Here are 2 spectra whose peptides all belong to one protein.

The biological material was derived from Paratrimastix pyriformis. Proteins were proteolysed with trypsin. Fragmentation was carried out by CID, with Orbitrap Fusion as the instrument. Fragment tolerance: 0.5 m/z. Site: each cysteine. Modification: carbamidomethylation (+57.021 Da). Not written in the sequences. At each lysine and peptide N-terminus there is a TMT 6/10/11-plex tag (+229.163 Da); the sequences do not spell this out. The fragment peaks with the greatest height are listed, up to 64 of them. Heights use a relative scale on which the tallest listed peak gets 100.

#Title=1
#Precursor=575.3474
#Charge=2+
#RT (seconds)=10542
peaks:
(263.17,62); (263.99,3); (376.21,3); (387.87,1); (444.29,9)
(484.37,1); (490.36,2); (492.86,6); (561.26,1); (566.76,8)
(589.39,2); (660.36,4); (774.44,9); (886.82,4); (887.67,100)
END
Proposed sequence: LFVANLPF
Certainty: 0.99
Fragment annotation: 887.67 [b6]; 263.17 [y2]; 774.44 [b5]; 376.21 [y3]; 589.39 [b3]; 490.36 [b2]

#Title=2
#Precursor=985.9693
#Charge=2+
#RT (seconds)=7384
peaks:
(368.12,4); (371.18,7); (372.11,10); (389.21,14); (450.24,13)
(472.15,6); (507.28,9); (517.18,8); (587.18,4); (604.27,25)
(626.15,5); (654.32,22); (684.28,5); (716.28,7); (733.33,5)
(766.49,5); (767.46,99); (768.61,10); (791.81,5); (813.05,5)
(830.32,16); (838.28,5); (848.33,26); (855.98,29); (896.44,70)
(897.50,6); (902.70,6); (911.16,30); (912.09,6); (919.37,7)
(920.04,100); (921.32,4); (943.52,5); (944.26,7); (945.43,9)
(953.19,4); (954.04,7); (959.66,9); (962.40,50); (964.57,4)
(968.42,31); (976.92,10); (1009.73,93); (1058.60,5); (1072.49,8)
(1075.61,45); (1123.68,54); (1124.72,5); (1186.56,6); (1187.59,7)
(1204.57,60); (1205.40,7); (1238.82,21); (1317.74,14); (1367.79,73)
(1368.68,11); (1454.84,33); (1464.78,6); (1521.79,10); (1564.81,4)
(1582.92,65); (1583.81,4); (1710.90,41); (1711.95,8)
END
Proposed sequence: GYGFIELNDESQQQN
Certainty: 0.99
Fragment annotation: 767.46 [b5]; 1009.73 [b7]; 1367.79 [b10]; 896.44 [b6]; 1582.92 [b12]; 1204.57 [y10]; 1123.68 [b8]; 962.40 [y8]; 1075.61 [y9]; 1710.90 [b13]; 1454.84 [b11]; 848.33 [y7]; 604.27 [y5]; 654.32 [b4]; 1238.82 [b9]; 830.32 [y7-H2O]; 1317.74 [y11]; 389.21 [y3]; 450.24 [b2]; 1368.68 [b10 iso1]; 768.61 [b5 iso1]; 372.11 [y3-NH3]; 976.92 [precursor-H2O 2+]; 1521.79 [y13]; 945.43 [y8-NH3]; 507.28 [b3]; 517.18 [y4]; 1711.95 [b13 iso1]; 1205.40 [y10 iso1]; 1187.59 [y10-NH3]; 371.18 [y3-H2O]; 716.28 [y6-NH3]; 897.50 [b6 iso1]; 1186.56 [y10-H2O]; 1464.78 [y12]; 733.33 [y6]; 1058.60 [y9-NH3]; 1124.72 [b8 iso1]; 1583.81 [b12 iso1]; 1564.81 [b12-H2O]; 587.18 [y5-NH3]

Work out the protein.
Glycine-rich RNA binding protein (PAPYR_9071, A0ABQ8U990).

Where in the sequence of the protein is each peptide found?
LFVANLPF (452-459), GYGFIELNDESQQQN (491-505).

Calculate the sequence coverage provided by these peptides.
Sequence coverage: 23/547 residues, 4%.